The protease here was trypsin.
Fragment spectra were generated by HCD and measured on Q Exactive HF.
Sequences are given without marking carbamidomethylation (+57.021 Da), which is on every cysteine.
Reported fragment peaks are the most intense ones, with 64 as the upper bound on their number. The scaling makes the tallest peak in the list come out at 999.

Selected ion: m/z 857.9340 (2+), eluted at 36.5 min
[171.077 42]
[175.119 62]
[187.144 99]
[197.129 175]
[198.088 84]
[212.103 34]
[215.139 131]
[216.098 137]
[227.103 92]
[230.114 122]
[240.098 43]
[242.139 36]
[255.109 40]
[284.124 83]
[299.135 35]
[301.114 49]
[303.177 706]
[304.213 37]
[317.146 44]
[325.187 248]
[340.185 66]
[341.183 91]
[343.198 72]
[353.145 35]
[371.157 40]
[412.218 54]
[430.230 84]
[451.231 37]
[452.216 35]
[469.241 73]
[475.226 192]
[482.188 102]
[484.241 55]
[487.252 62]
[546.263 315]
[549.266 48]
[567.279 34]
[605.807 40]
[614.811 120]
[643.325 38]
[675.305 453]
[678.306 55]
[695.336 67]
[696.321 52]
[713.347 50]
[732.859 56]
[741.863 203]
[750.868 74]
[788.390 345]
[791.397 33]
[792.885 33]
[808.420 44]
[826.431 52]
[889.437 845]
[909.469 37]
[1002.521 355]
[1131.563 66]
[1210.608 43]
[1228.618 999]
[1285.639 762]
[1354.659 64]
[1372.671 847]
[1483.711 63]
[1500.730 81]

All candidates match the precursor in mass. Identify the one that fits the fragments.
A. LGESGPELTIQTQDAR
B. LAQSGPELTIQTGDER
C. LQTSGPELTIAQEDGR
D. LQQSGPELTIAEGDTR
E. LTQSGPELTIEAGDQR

Option: E; peptide: LTQSGPELTIEAGDQR. Matched b and y ions stand at 2 for A, 1 for B, 17 for C, 1 for D and 22 for E.

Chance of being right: 99%
Peak labels: [(175.119, "y1"), (187.144, "a2"), (197.129, "b2-H2O"), (198.088, "internal QS-H2O"), (212.103, "internal TQ-H2O"), (215.139, "b2"), (216.098, "internal QS"), (227.103, "internal PE"), (230.114, "internal TQ"), (284.124, "internal GPE"), (299.135, "internal TQS-H2O"), (301.114, "internal GDQ"), (303.177, "y2"), (317.146, "internal TQS"), (325.187, "b3-H2O"), (340.185, "internal PEL"), (343.198, "b3"), (371.157, "internal SGPE"), (412.218, "b4-H2O"), (430.230, "b4"), (469.241, "b5-H2O"), (475.226, "y4"), (487.252, "b5"), (546.263, "y5"), (567.279, "b6-NH3"), (605.807, "y11-H2O 2+"), (614.811, "y11 2+"), (643.325, "y12 2+"), (675.305, "y6"), (695.336, "b7-H2O"), (696.321, "b7-NH3"), (713.347, "b7"), (741.863, "y14-H2O 2+"), (750.868, "y14 2+"), (788.390, "y7"), (792.885, "y15-NH3 2+"), (808.420, "b8-H2O"), (826.431, "b8"), (889.437, "y8"), (909.469, "b9-H2O"), (1002.521, "y9"), (1131.563, "y10"), (1210.608, "y11-H2O"), (1228.618, "y11"), (1285.639, "y12"), (1354.659, "y13-H2O"), (1372.671, "y13"), (1483.711, "y14-NH3"), (1500.730, "y14")]